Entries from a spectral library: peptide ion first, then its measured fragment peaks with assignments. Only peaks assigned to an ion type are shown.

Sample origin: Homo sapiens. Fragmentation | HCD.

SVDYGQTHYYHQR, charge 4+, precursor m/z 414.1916
mz 110.072 intensity 10.4 "immonium H"; mz 136.076 intensity 35.8 "immonium Y"; mz 159.113 intensity 100.0 "a2"; mz 175.119 intensity 8.6 "y1"; mz 186.088 intensity 5.2 "internal GQ"; mz 187.109 intensity 13.6 "b2"; mz 239.115 intensity 6.7 "internal TH"; mz 251.104 intensity 92.3 "internal DY-CO"
mz 279.099 intensity 5.9 "internal DY"; mz 301.130 intensity 2.6 "internal HY"; mz 303.178 intensity 10.5 "y2"; mz 383.684 intensity 3.1 "y5++"; mz 397.190 intensity 3.3 "y9+++"; mz 424.198 intensity 3.8 "internal GQTH"; mz 440.239 intensity 15.3 "y3"; mz 451.545 intensity 4.2 "y10+++"
mz 452.216 intensity 20.4 "y6++"; mz 464.196 intensity 2.6 "internal HYY"; mz 502.741 intensity 17.3 "y7++"; mz 557.766 intensity 3.6 "y8-H2O++"; mz 586.274 intensity 8.5 "y4-NH3"; mz 586.771 intensity 14.2 "y9-NH3++"; mz 595.281 intensity 72.9 "y9++"; mz 603.302 intensity 25.4 "y4"
mz 676.813 intensity 6.4 "y10++"; mz 734.319 intensity 3.6 "y11++"; mz 766.365 intensity 33.2 "y5"; mz 903.427 intensity 13.8 "y6"; mz 1004.477 intensity 8.1 "y7"
How sure: confident, 99%

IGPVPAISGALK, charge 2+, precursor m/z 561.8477
mz 127.087 intensity 5.9 "internal GP-CO"; mz 129.103 intensity 9.2 "y1-H2O"; mz 130.087 intensity 4.9 "y1-NH3"; mz 141.102 intensity 4.2 "internal PA-CO"; mz 143.118 intensity 4.9 "a2"; mz 147.113 intensity 8.5 "y1"; mz 155.082 intensity 25.6 "internal GP"; mz 169.098 intensity 9.9 "internal PA"
mz 169.134 intensity 72.8 "internal PV-CO"; mz 171.113 intensity 4.9 "b2"; mz 173.128 intensity 1.1 "internal IS-CO"; mz 197.129 intensity 16.6 "internal PV"; mz 201.122 intensity 1.9 "internal IS"; mz 216.098 intensity 2.2 "internal SGA"; mz 254.150 intensity 12.0 "internal GPV"; mz 260.197 intensity 2.9 "y2"
mz 268.166 intensity 13.7 "b3"; mz 282.181 intensity 5.9 "internal PAI"; mz 329.182 intensity 3.3 "internal AISG"; mz 339.239 intensity 15.0 "a4"; mz 367.235 intensity 3.1 "b4"; mz 369.213 intensity 3.2 "internal PAIS"; mz 378.734 intensity 31.5 "y8++"; mz 388.255 intensity 5.5 "y4"
mz 426.235 intensity 1.1 "internal PAISG"; mz 475.288 intensity 13.1 "y5"; mz 497.272 intensity 11.7 "internal PAISGA"; mz 659.409 intensity 7.7 "y7"; mz 738.453 intensity 2.3 "y8-H2O"; mz 756.461 intensity 100.0 "y8"; mz 855.530 intensity 4.4 "y9"; mz 952.579 intensity 2.7 "y10"
mz 1009.606 intensity 8.0 "y11"
How sure: confident, 99%

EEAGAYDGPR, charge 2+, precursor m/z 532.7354
mz 200.102 intensity 5.9 "internal AGA"; mz 201.086 intensity 1.0 "internal EA"; mz 207.111 intensity 2.1 "internal AY-CO"; mz 231.097 intensity 38.8 "a2"; mz 235.105 intensity 1.2 "internal AY"; mz 241.081 intensity 34.4 "b2-H2O"; mz 259.092 intensity 28.9 "b2"; mz 272.171 intensity 7.0 "y2"
mz 279.096 intensity 1.7 "internal YD"; mz 304.144 intensity 8.1 "y5++"; mz 312.118 intensity 41.2 "b3-H2O"; mz 312.167 intensity 2.4 "y3-NH3"; mz 329.192 intensity 100.0 "y3"; mz 330.129 intensity 1.3 "b3"; mz 369.140 intensity 58.0 "b4-H2O"; mz 403.693 intensity 4.7 "y8++"
mz 426.210 intensity 1.4 "y4-H2O"; mz 427.194 intensity 1.7 "y4-NH3"; mz 440.177 intensity 15.3 "b5-H2O"; mz 444.219 intensity 43.3 "y4"; mz 607.282 intensity 97.9 "y5"; mz 678.319 intensity 33.7 "y6"; mz 735.340 intensity 87.9 "y7"; mz 806.377 intensity 83.5 "y8"
mz 935.420 intensity 3.8 "y9"
How sure: confident, 99%